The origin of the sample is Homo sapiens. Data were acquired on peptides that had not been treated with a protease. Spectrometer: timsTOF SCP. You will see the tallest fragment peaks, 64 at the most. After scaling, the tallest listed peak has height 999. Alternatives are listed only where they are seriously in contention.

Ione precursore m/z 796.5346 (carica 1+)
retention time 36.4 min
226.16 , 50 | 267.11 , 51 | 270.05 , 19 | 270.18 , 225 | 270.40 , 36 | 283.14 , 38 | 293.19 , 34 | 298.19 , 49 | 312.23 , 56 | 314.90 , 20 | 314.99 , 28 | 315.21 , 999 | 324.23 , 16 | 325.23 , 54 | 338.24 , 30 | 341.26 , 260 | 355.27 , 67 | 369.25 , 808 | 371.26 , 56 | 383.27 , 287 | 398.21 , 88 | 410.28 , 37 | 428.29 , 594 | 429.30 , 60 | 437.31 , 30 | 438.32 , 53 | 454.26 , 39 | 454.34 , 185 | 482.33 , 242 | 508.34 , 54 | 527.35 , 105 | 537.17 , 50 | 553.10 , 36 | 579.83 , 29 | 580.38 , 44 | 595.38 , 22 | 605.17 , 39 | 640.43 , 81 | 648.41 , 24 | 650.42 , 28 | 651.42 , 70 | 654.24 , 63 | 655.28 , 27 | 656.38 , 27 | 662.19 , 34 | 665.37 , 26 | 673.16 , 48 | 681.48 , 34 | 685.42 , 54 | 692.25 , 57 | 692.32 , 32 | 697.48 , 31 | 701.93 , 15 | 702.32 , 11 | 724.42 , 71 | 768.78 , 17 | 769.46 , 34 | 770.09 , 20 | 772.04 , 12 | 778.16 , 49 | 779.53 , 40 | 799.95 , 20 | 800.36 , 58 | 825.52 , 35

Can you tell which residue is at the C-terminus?
That is lysine (K).

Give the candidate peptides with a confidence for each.
1. VGLVLPAK | very high

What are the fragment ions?
* 315.21 = y3
* 369.25 = b4
* 428.29 = y4
* 383.27 = int. GLVL
* 341.26 = a4
* 482.33 = b5
* 270.18 = b3
* 454.34 = a5
* 527.35 = y5
* 640.43 = y6
* 429.30 = y4 13C
* 779.53 = parent-NH3
* 410.28 = y4-H2O
* 697.48 = y7
* 650.42 = b7

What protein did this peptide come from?
Short-chain dehydrogenase/reductase 3 (DHRS3, O75911), residues 25 to 32.

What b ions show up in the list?
b3, b4, b5 and b7.

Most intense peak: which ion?
Identity of m/z 315.21: y3 - the last 3 residues (PAK), charge 1+.